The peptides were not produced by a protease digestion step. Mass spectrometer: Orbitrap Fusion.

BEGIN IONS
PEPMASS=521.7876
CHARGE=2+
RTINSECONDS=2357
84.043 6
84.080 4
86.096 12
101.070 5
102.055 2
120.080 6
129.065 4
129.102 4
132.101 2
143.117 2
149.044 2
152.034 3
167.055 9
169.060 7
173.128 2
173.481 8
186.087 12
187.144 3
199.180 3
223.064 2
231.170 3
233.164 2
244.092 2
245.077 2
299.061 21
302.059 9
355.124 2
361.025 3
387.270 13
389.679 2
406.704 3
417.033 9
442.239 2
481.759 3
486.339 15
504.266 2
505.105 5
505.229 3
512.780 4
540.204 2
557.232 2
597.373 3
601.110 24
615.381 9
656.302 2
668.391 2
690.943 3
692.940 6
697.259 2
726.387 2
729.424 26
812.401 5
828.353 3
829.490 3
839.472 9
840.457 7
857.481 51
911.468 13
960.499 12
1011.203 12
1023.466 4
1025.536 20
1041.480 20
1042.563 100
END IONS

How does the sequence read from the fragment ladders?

Given a precursor m/z of 521.7876 and a charge of 2+, the neutral mass equals 1041.561 Da.

y fragments, read from the C-terminus, starting with one water and one proton (19.018):
y1 132.101: +113.083 = L/I
y2 231.170: +99.069 = V
y3 387.270: +156.100 = R
y4 486.339: +99.069 = V
y5 615.381: +129.042 = E
y6 729.424: +114.043 = N
y7 857.481: +128.057 = Q
Whole peptide (MH+) minus the last y ion: 185.09 = a gap consistent with A + N, or G + Q

With a proton (1.007) as the starting point, the b ladder from the N-terminus reads:
b2 186.087: +185.080 = a gap consistent with A + N, or G + Q
b? 557.232: +371.145 = residues left unassigned
b? 656.302: +99.070 = V
b? 812.401: +156.099 = R
b? 911.468: +99.067 = V
Last b ion to whole peptide (MH+, less water): 113.09 = L/I

The steps fix [gap 185.080]QNEVRVL, where a mass stands for residues that they leave open. I and L are not distinguished.

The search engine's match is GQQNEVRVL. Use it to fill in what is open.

The gap of 185.080 is GQ, calculated 185.080.
Whole peptide: calculated 1041.557 Da, measured 1041.561.

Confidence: high, 99%
Fragment ions: immonium E-H2O at 84.043; immonium L/I at 86.096; immonium Q at 101.070; immonium E at 102.055; y1 at 132.101; b2-NH3 at 169.060; b2 at 186.087; y2 at 231.170; y3 at 387.270; b7++ at 406.704; y4 at 486.339; precursor-H2O++ at 512.780; b5-NH3 at 540.204; b5 at 557.232; y5-H2O at 597.373; y5 at 615.381; b6 at 656.302; y6 at 729.424; b7 at 812.401; y7-H2O at 839.472; y7-NH3 at 840.457; y7 at 857.481; b8 at 911.468; precursor at 1042.563